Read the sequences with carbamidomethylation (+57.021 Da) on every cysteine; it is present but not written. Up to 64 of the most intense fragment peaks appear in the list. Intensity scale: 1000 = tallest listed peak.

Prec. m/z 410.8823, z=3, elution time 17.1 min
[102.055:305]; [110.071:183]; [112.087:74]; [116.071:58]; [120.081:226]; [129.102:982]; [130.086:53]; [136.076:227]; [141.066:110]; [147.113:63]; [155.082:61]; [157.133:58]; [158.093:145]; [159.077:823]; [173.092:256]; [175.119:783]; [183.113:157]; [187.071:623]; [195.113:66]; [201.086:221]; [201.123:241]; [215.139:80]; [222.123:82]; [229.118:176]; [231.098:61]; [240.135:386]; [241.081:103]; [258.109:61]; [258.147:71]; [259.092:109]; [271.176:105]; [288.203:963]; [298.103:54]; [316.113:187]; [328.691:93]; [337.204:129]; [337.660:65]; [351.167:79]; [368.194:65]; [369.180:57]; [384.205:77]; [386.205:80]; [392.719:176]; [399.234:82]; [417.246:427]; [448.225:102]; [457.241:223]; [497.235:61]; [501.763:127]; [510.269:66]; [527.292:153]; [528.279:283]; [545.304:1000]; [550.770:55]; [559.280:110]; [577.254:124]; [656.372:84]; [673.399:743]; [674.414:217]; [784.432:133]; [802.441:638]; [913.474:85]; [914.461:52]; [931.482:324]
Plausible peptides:
  IDAEEKQELR (very strong)
PTMs: none | Theoretical neutral mass: 1229.6252 Da | Precursor mass error: -0.1 ppm | Backbone bonds with an ion: 9 of 9 | Order taken from the database: none
Marked peaks:
| m/z | ion |
|---|---|
| 175.12 | y1 |
| 288.20 | y2 |
| 417.25 | y3 |
| 545.30 | y4 |
| 673.40 | y5 |
| 337.20 | y5 2+ |
| 802.44 | y6 |
| 931.48 | y7 |
| 501.76 | y8 2+ |
| 559.28 | y9 2+ |
| 229.12 | b2 |
| 158.09 | y1-NH3 |
| 271.18 | y2-NH3 |
| 399.23 | y3-H2O |
| 527.29 | y4-H2O |
| 528.28 | y4-NH3 |
| 656.37 | y5-NH3 |
| 328.69 | y5-NH3 2+ |
| 784.43 | y6-H2O |
| 392.72 | y6-H2O 2+ |
| 913.47 | y7-H2O |
| 914.46 | y7-NH3 |
| 457.24 | y7-H2O 2+ |
| 550.77 | y9-NH3 2+ |
| 201.12 | a2 |
| 159.08 | int(DA-CO) |
| 173.09 | int(AE-CO) |
| 187.07 | int(DA) |
| 201.09 | int(AE) |
| 231.10 | int(EE-CO) |
| 241.08 | int(EE-H2O) |
| 258.11 | int(QE) |
| 259.09 | int(EE) |
| 298.10 | int(DAE-H2O) |
| 316.11 | int(DAE) |
| 368.19 | int(EKQ-H2O) |
| 386.21 | int(EKQ) |
| 102.06 | imm. E |
| 112.09 | imm. R-NH3 |

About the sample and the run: Experimental condition: run type: standard. Note that fragmentation was by HCD. Sample: chemically synthesised peptides.